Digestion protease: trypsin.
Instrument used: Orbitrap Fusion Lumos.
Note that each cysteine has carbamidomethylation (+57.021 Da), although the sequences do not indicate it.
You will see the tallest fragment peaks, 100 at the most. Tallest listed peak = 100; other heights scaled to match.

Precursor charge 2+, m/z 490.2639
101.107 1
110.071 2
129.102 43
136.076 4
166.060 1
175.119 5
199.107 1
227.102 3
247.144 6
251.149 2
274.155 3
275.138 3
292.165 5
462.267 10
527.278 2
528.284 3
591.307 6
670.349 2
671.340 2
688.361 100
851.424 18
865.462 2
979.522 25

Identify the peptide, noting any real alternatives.
KYPESLSR, secure

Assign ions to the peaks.
175.12 y1; 462.27 y4; 591.31 y5; 688.36 y6; 851.42 y7; 292.17 b2; 670.35 y6-H2O; 671.34 y6-NH3; 274.16 b2-H2O; 275.14 b2-NH3; 101.11 a1; 979.52 p; 199.11 internal PE-CO; 227.10 internal PE; 136.08 imm Y

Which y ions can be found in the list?
y1, y4, y5, y6 and y7.